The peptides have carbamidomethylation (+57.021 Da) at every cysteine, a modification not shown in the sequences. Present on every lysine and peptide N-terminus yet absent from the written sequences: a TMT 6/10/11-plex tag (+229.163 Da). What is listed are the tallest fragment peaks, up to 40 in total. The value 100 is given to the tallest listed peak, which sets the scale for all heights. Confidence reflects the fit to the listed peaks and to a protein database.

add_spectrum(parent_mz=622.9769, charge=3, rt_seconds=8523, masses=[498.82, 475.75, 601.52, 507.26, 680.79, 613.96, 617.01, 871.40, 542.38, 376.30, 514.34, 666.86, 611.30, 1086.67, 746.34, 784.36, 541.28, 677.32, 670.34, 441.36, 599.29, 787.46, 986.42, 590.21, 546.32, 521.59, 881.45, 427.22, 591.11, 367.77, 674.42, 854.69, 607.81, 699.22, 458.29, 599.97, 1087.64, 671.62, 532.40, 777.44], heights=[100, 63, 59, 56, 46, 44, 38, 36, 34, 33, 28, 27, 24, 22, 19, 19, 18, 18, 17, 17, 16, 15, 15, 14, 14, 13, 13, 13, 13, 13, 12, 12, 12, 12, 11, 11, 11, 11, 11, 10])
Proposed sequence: FHYGFN[+0.9840]SNYMK
Confidence in the match: firm
Not ruled out: none in contention
PTMs: deamidation on N6
Precursor error: -4.7 ppm
Intensity explained: 56%
Protein: Epoxide hydrolase 1 (Ephx1, P07687)
Position in protein: 81-91
Organism: Rattus norvegicus
Order not shown by the fragments: F1-H2, Y3-G4
Peak labels: 498.82 [b6^2+], 507.26 [y2], 680.79 [b9^2+], 617.01 [precursor-H2O^3+], 871.40 [y5], 542.38 [b7^2+], 376.30 [y1], 514.34 [b2], 746.34 [b10^2+ or y10^2+], 784.36 [y4], 677.32 [b3 or y9^2+], 670.34 [y3], 441.36 [b5^2+], 599.29 [b8^2+], 986.42 [y6], 590.21 [b8-H2O^2+], 881.45 [b5], 427.22 [y5-H2O^2+], 367.77 [b4^2+]

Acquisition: The sample was prepared from Rattus norvegicus. Sample details: strain: Han Wistar (RjHan:WI); time: 12 weeks on diet; diet: CDAA and CSAA animals mixed in one TMT plex. Proteolysis was carried out with trypsin. Peptides were fragmented with CID and the spectra were recorded on Orbitrap Fusion Lumos. Low-resolution MS/MS; allow 0.5 m/z on fragment masses.